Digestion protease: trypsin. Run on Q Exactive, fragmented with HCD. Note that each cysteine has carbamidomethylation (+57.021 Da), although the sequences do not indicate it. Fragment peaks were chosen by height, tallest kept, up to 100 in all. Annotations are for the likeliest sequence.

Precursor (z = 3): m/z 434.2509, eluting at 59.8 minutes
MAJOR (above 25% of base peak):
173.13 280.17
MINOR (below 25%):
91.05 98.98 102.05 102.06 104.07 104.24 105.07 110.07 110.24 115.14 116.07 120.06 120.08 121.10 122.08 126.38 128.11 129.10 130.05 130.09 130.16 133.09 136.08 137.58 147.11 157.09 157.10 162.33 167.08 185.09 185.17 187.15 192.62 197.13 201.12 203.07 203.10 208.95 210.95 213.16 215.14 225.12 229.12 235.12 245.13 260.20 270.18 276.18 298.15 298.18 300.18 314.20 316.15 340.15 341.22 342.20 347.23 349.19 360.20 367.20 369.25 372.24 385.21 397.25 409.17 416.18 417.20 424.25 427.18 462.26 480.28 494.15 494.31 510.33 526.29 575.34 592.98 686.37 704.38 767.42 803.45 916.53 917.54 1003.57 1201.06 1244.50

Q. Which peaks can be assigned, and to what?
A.
ion	m/z
y_1 +K	147.11
y_2 +L	260.20
y_3 +S	347.23
y_4 +D	462.26
y_5 +L	575.34
y_6 +E	704.38
y_7 +V	803.45
y_9 +SI	1003.57
b_2 +SI	201.12
b_3 +P	298.18
b_4 +S	385.21
y_1-H2O	129.10
y_1-NH3	130.09
y_6-H2O	686.37
b_3-H2O	280.17
b_4-H2O	367.20
b_5-H2O	480.28
a_2	173.13
a_3	270.18
int PS-CO	157.10
int PS-H2O	167.08
int PS	185.09
int IV-CO	185.17
int DS	203.07
int IV	213.16
int VE	229.12
int LDS	316.15
int IVE	342.20
int PSIV	397.25
int PSIVE	526.29
E immonium	102.06

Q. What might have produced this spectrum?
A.
* SIPSIVELDSLK 99%